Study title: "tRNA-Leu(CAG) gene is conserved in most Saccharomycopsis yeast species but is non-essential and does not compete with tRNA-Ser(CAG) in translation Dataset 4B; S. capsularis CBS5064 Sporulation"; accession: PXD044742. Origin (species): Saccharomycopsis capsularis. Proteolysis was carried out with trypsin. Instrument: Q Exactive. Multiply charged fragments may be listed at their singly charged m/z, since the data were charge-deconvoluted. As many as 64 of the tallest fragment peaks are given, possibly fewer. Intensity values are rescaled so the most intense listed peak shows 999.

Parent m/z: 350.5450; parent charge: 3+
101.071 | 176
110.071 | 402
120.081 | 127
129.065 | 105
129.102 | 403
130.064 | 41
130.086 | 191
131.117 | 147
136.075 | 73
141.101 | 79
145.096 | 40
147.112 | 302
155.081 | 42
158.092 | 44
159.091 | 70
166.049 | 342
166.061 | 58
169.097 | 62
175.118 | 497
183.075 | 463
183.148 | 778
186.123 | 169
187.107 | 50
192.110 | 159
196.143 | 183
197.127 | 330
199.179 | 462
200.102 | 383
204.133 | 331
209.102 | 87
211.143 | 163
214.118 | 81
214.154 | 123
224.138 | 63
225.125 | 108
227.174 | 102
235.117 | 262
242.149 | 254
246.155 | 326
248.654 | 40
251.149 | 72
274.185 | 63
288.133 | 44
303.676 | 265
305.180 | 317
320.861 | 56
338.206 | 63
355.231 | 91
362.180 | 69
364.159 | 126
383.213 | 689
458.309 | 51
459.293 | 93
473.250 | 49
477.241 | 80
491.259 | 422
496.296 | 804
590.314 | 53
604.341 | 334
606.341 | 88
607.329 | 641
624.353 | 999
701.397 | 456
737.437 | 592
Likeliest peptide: AQILQIHAR, 99%
Chemical formula: C46H80N16O12
Share of listed intensity explained: 51%
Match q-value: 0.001
Source protein: 26S proteasome regulatory subunit 6A (DASC09_052740, A0AAV5QTW8)
Order not fixed by the main ion series: A1-Q2
Assignments:
y(1) 175.12
y(2) 246.16
y(3) 383.21
y(3)++ 192.11
y(4) 496.30
y(4)++ 248.65
y(5) 624.35
y(6) 737.44
b(2) 200.10
y(1)-NH3 158.09
y(5)-NH3 607.33
b(2)-NH3 183.08
internal IL-CO 199.18
internal HA 209.10
internal QI-CO 214.15
internal IL 227.17
internal QI 242.15
internal IH 251.15
internal QIL 355.23
Imm-Q 101.07
Imm-H 110.07